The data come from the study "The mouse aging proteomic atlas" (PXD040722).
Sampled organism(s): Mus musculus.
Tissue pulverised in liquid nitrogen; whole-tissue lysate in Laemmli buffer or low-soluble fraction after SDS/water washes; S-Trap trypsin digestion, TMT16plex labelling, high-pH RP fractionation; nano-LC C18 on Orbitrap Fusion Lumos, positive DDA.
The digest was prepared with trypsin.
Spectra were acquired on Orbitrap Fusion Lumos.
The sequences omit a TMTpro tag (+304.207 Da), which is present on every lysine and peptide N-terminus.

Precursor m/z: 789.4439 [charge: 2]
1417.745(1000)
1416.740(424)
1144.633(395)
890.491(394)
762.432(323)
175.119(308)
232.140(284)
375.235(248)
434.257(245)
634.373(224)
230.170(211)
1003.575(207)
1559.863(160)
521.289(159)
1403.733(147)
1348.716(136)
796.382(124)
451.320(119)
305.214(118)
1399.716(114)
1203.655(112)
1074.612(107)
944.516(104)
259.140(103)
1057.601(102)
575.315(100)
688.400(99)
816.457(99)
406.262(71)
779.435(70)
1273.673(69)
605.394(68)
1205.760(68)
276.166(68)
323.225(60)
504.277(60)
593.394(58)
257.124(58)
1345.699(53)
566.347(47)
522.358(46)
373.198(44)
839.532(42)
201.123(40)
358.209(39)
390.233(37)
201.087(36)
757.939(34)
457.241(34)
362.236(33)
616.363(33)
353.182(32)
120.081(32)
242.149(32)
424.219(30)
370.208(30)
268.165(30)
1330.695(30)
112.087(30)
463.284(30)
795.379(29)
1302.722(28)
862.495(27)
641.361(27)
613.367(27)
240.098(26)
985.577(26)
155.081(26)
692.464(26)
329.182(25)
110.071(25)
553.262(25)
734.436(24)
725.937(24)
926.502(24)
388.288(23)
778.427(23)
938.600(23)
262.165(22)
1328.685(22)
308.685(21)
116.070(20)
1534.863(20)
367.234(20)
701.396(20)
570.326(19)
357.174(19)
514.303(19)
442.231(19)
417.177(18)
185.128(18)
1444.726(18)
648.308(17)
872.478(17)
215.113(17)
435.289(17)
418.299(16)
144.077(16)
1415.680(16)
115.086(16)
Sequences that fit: {"ESLQQLAEVTR": 0.99}
Chemical formula: C61[13C]7H117N17[15N]2O23
Mass error: -0.8 ppm
Bonds covered: 10 of 10
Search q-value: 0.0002
Taxon: Mus musculus
Observed mass: 1576.873 Da
Ion assignments:
175.119,y1
276.166,y2
375.235,y3
504.277,y4
575.315,y5
688.400,y6
816.457,y7
944.516,y8
1057.601,y9
1144.633,y10
434.257,b1
521.289,b2
634.373,b3
762.432,b4
890.491,b5
1003.575,b6
1074.612,b7
1203.655,b8
1302.722,b9
259.140,y2-NH3
358.209,y3-NH3
926.502,y8-H2O
616.363,b3-H2O
872.478,b5-H2O
406.262,a1
734.436,a4
862.495,a5
185.128,internal-LA
201.087,internal-AE
201.123,internal-SL
242.149,internal-LQ
257.124,internal-QQ
329.182,internal-SLQ
370.208,internal-LQQ
442.231,internal-QLAE
457.241,internal-SLQQ
112.087,R-NH3 immonium
305.214,cleaved tag